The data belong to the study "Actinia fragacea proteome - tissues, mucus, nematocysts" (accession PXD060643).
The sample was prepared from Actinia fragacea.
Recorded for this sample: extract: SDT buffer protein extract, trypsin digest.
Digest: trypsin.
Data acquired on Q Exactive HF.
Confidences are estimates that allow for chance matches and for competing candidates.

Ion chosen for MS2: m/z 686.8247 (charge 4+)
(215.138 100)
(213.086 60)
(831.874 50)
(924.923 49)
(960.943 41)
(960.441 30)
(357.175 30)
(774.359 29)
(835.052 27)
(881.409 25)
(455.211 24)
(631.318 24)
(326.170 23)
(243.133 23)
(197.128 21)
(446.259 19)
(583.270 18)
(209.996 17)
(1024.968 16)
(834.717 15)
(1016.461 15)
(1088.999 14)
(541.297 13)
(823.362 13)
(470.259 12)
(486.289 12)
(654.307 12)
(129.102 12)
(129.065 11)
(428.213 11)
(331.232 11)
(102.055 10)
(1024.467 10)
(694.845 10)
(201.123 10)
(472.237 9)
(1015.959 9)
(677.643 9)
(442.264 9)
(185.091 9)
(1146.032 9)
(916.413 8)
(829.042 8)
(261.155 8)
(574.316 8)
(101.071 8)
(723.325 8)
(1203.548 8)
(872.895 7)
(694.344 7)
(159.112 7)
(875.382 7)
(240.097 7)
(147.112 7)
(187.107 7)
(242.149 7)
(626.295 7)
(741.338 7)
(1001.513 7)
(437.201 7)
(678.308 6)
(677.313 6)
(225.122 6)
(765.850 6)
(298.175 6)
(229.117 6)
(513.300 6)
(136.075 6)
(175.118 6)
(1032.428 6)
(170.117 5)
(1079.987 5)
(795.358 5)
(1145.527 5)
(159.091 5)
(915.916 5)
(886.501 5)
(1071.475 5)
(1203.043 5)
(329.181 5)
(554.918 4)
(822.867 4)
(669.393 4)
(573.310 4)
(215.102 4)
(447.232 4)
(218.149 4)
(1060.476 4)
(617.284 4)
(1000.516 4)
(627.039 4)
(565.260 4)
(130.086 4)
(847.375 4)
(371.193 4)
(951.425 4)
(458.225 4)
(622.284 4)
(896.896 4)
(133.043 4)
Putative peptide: EIPDIEQASVDC(cam)NTRPC(cam)KPSWNK
Confidence: 99%
Modifications: carbamidomethylation on C12 and carbamidomethylation on C17 | Molecular formula: C115H182N34O40S2 | Explained intensity: 69% | Backbone bonds with an ion: 15 of 22 | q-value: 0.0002 | Protein match: A disintegrin and metalloproteinase with thrombospondin motifs 16-like (LOC116307800, A0A6P8J221) | Observed mass: 2743.270 Da | Stretches of unproven order: E1-I2, N13-K18, P19-S20
Ion assignments: 101.07 is imm. Q; 102.06 is a1; 129.10 is y1-H2O; 130.09 is y1-NH3; 133.04 is imm. C(cam); 147.11 is y1; 159.09 is imm. W; 159.11 is internal SV-CO; 185.09 is internal PS; 187.11 is internal SV; 201.12 is internal DI-CO; 213.09 is internal PD; 215.10 is internal VD; 215.14 is a2; 225.12 is b2-H2O; 229.12 is internal DI; 243.13 is b2; 261.16 is y2; 326.17 is internal IPD; 371.19 is internal IEQ; 437.20 is b4-H2O; 447.23 is y3; 455.21 is b4; 554.92 is y13+++; 583.27 is internal PDIEQ; 631.32 is y5; 654.31 is internal PDIEQA; 694.34 is y11++; 694.85 is y11++ isotope; 765.85 is y12-NH3++; 774.36 is y12++; 822.87 is y13-H2O++; 823.36 is y13-NH3++; 831.87 is y13++; 834.72 is y21+++; 835.05 is y21+++ isotope; 872.90 is y14-NH3++; 881.41 is y14++; 915.92 is y15-H2O++; 916.41 is y15-NH3++; 924.92 is y15++; 960.44 is y16++; 960.94 is y16++ isotope; 1015.96 is y17-NH3++; 1016.46 is y17-NH3++ isotope; 1024.47 is y17++; 1024.97 is y17++ isotope; 1079.99 is y18-H2O++; 1089.00 is y18++; 1145.53 is y19++; 1146.03 is y19++ isotope; 1203.04 is y20++; 1203.55 is y20++ isotope